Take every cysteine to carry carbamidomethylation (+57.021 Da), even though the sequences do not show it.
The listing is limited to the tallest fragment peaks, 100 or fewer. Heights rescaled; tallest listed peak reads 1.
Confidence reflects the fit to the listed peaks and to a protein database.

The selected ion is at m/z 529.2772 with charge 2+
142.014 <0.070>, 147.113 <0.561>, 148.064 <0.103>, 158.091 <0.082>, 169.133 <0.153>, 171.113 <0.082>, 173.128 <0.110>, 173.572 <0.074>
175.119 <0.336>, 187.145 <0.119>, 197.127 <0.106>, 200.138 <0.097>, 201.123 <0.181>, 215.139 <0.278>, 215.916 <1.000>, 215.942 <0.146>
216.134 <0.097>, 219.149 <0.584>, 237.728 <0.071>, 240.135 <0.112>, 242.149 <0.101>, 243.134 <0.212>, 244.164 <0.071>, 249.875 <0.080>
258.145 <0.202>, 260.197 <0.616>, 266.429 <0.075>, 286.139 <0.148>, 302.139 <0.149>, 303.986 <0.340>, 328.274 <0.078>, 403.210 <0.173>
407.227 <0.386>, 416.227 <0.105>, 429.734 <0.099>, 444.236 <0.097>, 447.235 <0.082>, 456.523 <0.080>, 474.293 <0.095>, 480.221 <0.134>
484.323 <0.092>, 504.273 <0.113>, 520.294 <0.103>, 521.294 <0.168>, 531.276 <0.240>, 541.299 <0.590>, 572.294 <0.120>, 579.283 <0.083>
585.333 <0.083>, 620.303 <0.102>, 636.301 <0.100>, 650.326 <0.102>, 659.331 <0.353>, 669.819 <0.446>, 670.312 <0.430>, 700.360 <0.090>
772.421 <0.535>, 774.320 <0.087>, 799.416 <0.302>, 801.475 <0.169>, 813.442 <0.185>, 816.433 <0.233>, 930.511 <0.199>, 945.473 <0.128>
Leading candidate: DGILQQPMR [confident]
Formula: C44H76N14O14S; Monoisotopic mass: 1056.5386 Da; Precursor error: +1.2 ppm; Cleavages seen: 5 of 8; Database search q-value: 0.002; Species: Bos taurus; Observed mass: 1056.540 Da; Stretches of unproven order: D1-I3, P7-M8
Explained peaks: 772.421 [y6], 659.331 [y5], 175.119 [y1], 531.276 [y4], 258.145 [a3], 403.210 [y3], 286.139 [b3], 158.091 [y1-NH3]

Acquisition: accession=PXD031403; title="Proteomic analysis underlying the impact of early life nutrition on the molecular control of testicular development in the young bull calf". The sample was sourced from Bos taurus. Sample details: material: testes parenchyma. Digestion of the proteins employed trypsin. The instrument was Q Exactive, and the fragmentation method was HCD.